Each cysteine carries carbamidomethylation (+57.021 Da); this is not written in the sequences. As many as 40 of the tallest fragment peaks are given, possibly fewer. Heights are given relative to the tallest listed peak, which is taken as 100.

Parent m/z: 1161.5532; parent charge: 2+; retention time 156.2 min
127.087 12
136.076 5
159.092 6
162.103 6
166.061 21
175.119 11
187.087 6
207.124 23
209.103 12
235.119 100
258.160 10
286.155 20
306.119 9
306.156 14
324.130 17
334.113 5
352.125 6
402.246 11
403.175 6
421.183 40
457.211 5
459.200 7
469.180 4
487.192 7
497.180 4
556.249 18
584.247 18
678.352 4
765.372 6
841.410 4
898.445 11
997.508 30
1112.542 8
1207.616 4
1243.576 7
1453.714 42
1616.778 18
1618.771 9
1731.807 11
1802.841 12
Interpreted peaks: y1 (175.119) | y3 (402.246) | y5 (678.352) | y7 (898.445) | y8 (997.508) | y9 (1112.542) | y10 (1243.576) | y12 (1453.714) | y13 (1616.778) | y14 (1731.807) | y15 (1802.841) | b2 (286.155) | a2 (258.160) | PHA internal (306.156) | HAD internal (324.130) | PHAD internal (421.183) | PLMD internal (457.211) | HADY internal (487.192) | PHADY internal (584.247) | Y immonium (136.076) | W immonium (159.092)
Candidate: VWPHADYPLMDVGYFELNR (prob. 99%)
Modified residues: none
Elemental formula: C109H152N26O29S
Theoretical neutral mass: 2321.0939 Da
Backbone bonds with an ion: 12 of 18

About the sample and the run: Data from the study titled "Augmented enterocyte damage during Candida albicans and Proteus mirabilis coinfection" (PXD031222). Organisms in this study: Candida albicans and Proteus mirabilis HI4320. Sample details: strain: HI4320; medium: KBM cell culture medium; treatment: none (unconditioned medium); time: 5 h. Protease for the digest: trypsin. What were the spectra measured on? Q Exactive HF.